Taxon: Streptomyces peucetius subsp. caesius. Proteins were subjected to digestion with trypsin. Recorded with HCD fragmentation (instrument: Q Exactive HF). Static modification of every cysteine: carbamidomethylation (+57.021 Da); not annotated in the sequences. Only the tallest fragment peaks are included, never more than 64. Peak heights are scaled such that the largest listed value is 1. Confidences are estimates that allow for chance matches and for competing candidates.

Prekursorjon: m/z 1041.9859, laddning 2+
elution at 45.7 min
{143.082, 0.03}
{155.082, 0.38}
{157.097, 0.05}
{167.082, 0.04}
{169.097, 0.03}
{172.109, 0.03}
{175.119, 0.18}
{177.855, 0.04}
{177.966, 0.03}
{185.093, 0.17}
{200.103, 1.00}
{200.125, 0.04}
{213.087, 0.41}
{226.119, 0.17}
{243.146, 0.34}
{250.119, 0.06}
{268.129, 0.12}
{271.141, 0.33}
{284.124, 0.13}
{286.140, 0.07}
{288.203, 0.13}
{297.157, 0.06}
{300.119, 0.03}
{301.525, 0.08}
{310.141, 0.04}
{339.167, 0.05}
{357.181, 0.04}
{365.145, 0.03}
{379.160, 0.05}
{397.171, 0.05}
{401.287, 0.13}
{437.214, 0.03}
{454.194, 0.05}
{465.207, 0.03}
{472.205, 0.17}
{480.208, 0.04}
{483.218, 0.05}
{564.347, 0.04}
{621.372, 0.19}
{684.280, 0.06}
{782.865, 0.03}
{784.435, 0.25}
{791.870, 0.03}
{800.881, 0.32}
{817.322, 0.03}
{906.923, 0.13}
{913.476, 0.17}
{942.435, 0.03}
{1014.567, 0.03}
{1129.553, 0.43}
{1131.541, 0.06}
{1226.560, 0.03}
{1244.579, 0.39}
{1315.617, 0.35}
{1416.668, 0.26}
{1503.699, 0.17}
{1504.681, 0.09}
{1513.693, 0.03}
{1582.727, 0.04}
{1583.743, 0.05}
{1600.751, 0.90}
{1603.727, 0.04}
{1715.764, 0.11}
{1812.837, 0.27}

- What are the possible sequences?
  AGAAPDPSTADSEEYGYILR (99%)

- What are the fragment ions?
  143.08,AA internal
157.10,PS-CO internal
167.08,PS-H2O internal
169.10,AP internal
172.11,a_3
175.12,y_1
185.09,PS internal
200.10,b_3
213.09,PD internal
243.15,a_4
268.13,PST-H2O internal
271.14,b_4
284.12,APD internal
286.14,PST internal
288.20,y_2
297.16,GAAP internal
300.12,DPS internal
310.14,PDP internal
397.17,PDPS internal
401.29,y_3
465.21,b_6-H2O
472.21,PSTAD internal
483.22,b_6
564.35,y_4
621.37,y_5
784.44,y_6
791.87,y_14-H2O 2+
800.88,y_14 2+
906.92,y_16 2+
913.48,y_7
942.44,y_17 2+
1129.55,y_9
1226.56,y_10-H2O
1244.58,y_10
1315.62,y_11
1416.67,y_12
1503.70,y_13
1582.73,y_14-H2O
1583.74,y_14-H2O iso1
1600.75,y_14
1715.76,y_15
1812.84,y_16